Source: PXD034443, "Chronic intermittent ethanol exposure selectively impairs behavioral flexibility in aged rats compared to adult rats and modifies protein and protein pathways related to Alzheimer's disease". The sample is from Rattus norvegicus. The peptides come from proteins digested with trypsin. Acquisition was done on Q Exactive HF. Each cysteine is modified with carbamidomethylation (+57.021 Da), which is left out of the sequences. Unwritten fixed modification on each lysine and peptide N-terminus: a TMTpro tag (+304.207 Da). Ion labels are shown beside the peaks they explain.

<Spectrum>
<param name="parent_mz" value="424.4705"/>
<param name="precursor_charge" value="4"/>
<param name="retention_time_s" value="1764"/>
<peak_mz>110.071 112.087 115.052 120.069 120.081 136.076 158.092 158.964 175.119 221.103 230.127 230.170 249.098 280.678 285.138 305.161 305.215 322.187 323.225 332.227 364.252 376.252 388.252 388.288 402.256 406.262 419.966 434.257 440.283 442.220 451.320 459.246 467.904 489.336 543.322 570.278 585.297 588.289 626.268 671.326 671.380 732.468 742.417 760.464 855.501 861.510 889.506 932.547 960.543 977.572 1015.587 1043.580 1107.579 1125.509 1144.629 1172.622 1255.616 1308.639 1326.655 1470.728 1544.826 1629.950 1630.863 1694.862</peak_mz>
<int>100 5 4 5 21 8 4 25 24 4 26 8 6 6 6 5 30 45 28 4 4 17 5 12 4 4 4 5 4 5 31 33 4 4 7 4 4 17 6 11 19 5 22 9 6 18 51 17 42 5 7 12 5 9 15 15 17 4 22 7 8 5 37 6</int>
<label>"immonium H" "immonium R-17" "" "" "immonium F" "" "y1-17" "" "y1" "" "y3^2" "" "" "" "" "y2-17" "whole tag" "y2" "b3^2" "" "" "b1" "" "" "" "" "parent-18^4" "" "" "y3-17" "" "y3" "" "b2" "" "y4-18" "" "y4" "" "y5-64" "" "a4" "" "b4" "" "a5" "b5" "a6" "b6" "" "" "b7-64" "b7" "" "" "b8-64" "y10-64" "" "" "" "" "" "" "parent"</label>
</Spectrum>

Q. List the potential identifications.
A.
1) AIRDEAM[+15.9949]EHFR (firm, 99%)

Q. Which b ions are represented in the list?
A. b1, b2, b3, b4, b5, b6 and b7.

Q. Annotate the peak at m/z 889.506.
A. You are looking at b5 at m/z 889.506, which corresponds to the first 5 residues (AIRDE), charge 1+.

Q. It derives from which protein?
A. Complex I intermediate-associated protein 30, mitochondrial (Ndufaf1, A6HPG9), residues 86 to 96.

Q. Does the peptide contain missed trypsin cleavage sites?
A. 1, on the C-terminal side of R3.